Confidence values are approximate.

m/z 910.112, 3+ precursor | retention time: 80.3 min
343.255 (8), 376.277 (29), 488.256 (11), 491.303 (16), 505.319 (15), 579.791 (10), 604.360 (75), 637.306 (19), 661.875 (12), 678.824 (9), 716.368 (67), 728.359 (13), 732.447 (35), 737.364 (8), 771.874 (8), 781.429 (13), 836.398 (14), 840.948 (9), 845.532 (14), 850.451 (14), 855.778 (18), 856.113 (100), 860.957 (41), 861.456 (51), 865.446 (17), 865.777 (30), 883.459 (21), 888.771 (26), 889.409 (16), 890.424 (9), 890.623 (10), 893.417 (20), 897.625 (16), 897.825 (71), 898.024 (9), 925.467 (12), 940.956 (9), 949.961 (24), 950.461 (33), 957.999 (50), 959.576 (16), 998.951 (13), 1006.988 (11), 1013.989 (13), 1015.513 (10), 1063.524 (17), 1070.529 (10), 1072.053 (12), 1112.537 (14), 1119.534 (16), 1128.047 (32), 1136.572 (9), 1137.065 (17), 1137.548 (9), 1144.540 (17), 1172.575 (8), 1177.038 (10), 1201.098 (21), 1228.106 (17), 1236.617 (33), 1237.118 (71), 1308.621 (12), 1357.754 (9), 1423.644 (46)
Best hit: [TMT6plex]-GIQQHSYDDTVS[Phospho]ENIQLDK[TMT6plex]
Certainty: 80%
Not ruled out: [TMT6plex]-GIQQHSYDDT[Phospho]VSENIQLDK[TMT6plex] (15%)
Protein: GTPase-activating protein, putative (PF3D7_1473100, Q8IKA7) | Taxon: Plasmodium falciparum
Explained peaks, taking the likeliest candidate: y1 +K[TMT6plex] (376.277); y2 +D (491.303); y4 +QL (732.447); y5 +I (845.532); y6 +N (959.576); b8++ (579.791); b9++ +D (637.306); b11++ +TV (737.364); b15++ (998.951); b18++ +QLD (1177.038); y10-H3PO4 (1357.754); b10-H2O++ (678.824); b12-H3PO4++ (771.874); b13-H3PO4++ (836.398); b14-H3PO4++ (893.417); b15-H3PO4++ (949.961); b16-H3PO4++ (1013.989); b17-H3PO4++ (1070.529); b18-H3PO4++ (1128.047); b15-H3PO4++ 13C (950.461)

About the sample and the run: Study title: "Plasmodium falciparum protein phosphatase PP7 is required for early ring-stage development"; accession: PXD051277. Origin (species): Plasmodium falciparum 3D7. Experimental condition: strain: 3D7 DiCre PP7-HA:loxP; material: schizonts (saponin-lysed parasite pellet); medium: RPMI 1640 with Albumax II in human erythrocytes; extract: SMOAC phosphopeptide enrichment, basic reversed-phase fractionation; tmt channels: vehicle (DMSO) vs rapamycin-induced PP7 disruption, 5 each; fraction: fraction 4. Proteins were digested with trypsin. How were the spectra acquired? On Orbitrap Eclipse, using CID.